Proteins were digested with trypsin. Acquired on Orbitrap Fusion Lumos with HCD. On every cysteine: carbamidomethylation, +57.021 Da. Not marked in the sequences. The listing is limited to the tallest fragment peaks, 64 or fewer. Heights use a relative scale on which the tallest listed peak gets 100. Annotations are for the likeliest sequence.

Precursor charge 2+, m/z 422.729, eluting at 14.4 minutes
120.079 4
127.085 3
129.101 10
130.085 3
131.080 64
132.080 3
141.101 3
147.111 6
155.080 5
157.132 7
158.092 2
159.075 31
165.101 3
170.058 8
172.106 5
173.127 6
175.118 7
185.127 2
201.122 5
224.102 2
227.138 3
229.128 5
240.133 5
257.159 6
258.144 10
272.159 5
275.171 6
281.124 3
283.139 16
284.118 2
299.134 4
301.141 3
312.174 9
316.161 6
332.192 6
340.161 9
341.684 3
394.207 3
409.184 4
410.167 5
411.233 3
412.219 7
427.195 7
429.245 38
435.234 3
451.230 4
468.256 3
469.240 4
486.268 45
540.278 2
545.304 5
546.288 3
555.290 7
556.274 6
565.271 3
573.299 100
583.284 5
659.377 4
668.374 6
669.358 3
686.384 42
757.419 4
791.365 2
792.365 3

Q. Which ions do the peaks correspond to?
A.
  147.11 y(1)
  275.17 y(2)
  332.19 y(3)
  429.25 y(4)
  486.27 y(5)
  573.30 y(6)
  686.38 y(7)
  757.42 y(8)
  159.08 b(2)
  272.16 b(3)
  129.10 y(1)-H2O
  130.09 y(1)-NH3
  257.16 y(2)-H2O
  258.14 y(2)-NH3
  411.23 y(4)-H2O
  412.22 y(4)-NH3
  469.24 y(5)-NH3
  555.29 y(6)-H2O
  556.27 y(6)-NH3
  668.37 y(7)-H2O
  669.36 y(7)-NH3
  131.08 a(2)
  127.09 internal GP-CO
  155.08 internal GP
  157.13 internal AL-CO
  173.13 internal LS-CO
  185.13 internal AL
  201.12 internal LS
  283.14 internal PGQ
  299.13 internal SGPG
  340.16 internal GPGQ

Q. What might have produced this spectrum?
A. SALSGPGQK
Conf.: 99%
Other possibilities: -